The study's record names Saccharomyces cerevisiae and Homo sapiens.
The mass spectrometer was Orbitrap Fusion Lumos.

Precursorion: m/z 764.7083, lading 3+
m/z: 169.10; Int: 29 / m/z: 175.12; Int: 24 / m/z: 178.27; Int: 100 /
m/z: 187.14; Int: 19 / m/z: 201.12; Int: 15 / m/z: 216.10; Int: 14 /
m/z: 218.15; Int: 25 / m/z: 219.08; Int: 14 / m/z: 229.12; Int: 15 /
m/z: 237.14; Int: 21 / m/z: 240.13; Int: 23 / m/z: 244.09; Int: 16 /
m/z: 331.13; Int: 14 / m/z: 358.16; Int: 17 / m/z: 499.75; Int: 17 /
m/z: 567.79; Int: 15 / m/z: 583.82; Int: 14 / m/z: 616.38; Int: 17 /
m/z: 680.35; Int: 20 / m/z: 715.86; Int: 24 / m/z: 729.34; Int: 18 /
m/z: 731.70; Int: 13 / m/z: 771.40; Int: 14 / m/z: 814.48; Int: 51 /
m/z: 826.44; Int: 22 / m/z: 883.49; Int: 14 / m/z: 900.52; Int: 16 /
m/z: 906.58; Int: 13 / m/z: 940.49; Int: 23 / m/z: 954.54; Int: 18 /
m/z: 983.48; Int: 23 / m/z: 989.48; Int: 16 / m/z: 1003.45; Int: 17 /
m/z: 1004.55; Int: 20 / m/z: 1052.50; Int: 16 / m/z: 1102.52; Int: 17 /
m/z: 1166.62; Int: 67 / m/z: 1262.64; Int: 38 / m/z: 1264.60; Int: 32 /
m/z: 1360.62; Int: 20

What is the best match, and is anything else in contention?
#1 VSQDLEVEKPDAS(ph)PTSLQLR	almost certain, 99%

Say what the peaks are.
y11-H3PO4 (1166.62), y7 (814.48), y11 (1264.60), b2-H2O (169.10), y1 (175.12), y17-H3PO4(2+) (940.49), y15-H3PO4(2+) (826.44), y9-H3PO4 (954.54), DLE internal (358.16), y5 (616.38), y17(2+) (989.48), QD internal (244.09), SL internal (201.12), DL internal (229.12), SQD internal (331.13), y11-H3PO4(2+) (583.82), SQ internal (216.10), y19(3+) (731.70)